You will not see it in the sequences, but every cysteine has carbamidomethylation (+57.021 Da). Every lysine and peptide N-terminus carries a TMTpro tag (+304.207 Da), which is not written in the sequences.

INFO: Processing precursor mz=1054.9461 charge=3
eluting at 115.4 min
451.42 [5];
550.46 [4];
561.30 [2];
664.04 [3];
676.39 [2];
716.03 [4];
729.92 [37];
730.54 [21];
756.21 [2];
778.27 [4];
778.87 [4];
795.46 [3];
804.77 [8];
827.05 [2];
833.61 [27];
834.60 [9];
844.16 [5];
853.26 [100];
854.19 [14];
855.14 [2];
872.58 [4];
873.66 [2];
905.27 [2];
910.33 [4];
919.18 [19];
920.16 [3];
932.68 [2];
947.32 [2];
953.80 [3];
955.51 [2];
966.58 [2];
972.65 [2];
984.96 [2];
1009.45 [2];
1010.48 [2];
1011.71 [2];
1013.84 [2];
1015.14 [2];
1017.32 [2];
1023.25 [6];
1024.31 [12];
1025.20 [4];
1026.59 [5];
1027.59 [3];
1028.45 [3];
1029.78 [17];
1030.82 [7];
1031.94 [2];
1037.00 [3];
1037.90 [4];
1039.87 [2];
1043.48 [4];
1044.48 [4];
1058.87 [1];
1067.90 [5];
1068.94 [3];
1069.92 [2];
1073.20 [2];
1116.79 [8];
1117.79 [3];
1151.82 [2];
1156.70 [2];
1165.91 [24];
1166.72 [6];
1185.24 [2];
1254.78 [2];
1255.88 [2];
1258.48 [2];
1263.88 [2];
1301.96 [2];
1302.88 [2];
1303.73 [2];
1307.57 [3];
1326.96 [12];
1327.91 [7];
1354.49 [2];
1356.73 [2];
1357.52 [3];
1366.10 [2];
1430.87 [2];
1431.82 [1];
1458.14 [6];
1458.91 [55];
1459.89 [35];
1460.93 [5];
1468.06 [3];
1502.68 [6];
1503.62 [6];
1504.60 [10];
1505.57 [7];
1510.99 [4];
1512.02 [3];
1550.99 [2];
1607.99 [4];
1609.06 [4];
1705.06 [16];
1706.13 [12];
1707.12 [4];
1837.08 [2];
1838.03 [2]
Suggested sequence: QQSFCAKPPPSPLSPVPSVVK (prob. 0.99)
Modified residues: only the fixed ones; Molecular formula: C126[13C]21H239N29[15N]6O38S; Mass error: +2.3 ppm; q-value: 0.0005; Organism: Homo sapiens; Observed mass: 3161.816 Da; Order not shown by the fragments: Q1-Q2, S3-F4, P10-S11, P12-L13, P15-V16, P17-V19
Peak labels: 451.42: y1; 550.46: y2; 833.61: y5; 1029.78: y7; 1116.79: y8; 1326.96: y10; 664.04: y10++; 1510.99: y12; 1607.99: y13; 804.77: y13++; 1705.06: y14; 853.26: y14++; 561.30: b2; 795.46: b4; 955.51: b5; 1026.59: b6; 1458.91: b7; 729.92: b7++; 827.05: b9++; 1837.08: b11; 919.18: b11++; 1024.31: b13++; 1067.90: b14++; 1165.91: b16++; 1430.87: a7; 834.60: y5 M+1; 1027.59: b6 M+1; 1030.82: y7 M+1; 1117.79: y8 M+1; 1327.91: y10 M+1; 1459.89: b7 M+1; 1512.02: y12 M+1; 1609.06: y13 M+1; 1706.13: y14 M+1; 1838.03: b11 M+1

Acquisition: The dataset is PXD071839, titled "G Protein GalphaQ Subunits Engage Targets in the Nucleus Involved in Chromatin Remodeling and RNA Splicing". The sample was taken from Homo sapiens. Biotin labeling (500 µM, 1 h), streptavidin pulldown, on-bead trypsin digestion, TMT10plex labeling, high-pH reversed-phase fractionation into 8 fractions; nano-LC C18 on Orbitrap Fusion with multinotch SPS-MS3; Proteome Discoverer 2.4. Sample conditions: strain: HEK293A; material: cells; extract: streptavidin pulldown of biotinylated proteins; multiplexed conditions: Galphaq(Q209L)-TurboID, Galphaq(wild type)-TurboID, TurboID-CaaX control. Cleaved with trypsin. The instrument in this experiment was Orbitrap Fusion; ions were fragmented by CID. Fragment m/z values are accurate only to about 0.5.